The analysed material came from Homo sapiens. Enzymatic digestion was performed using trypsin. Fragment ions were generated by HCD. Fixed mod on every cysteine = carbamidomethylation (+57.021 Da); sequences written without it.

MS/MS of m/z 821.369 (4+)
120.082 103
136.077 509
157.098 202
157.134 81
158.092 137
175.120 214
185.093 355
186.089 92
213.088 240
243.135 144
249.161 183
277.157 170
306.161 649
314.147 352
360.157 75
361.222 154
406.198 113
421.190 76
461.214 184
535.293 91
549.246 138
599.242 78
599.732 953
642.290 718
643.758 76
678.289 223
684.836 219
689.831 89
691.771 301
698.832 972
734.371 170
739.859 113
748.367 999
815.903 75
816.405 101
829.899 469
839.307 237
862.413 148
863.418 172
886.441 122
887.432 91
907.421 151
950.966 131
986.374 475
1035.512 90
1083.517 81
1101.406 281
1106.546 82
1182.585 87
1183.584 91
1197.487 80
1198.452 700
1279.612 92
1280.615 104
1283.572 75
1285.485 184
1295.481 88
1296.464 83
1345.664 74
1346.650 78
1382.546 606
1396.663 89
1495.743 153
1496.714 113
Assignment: NAQFKPHTDEDLVYLEPSPDFCEQ[Deamidated]DMR
Match confidence: 99%
Molecular formula: C142H208N36O50S2
Cleavages seen: 17 of 26
Order taken from the database: N1-A2, K5-D11, C22-Q24
Marked peaks:
175.12,y_1+
306.16,y_2+
421.19,y_3+
839.31,y_6+
986.37,y_7+
1101.41,y_8+
1198.45,y_9+
599.73,y_9++
1285.49,y_10+
1382.55,y_11+
691.77,y_11++
186.09,b_2+
314.15,b_3+
461.21,b_4+
1283.57,b_11+
642.29,b_11++
1396.66,b_12+
698.83,b_12++
1495.74,b_13+
748.37,b_13++
829.90,b_14++
886.44,b_15++
950.97,b_16++
689.83,b_12-H2O++
739.86,b_13-NH3++
158.09,a_2+
157.10,int. PS-CO
185.09,int. PS
213.09,int. PD
243.14,int. LE
249.16,int. YL-CO
277.16,int. YL
360.16,int. PDF
406.20,int. YLE
120.08,imm. F
136.08,imm. Y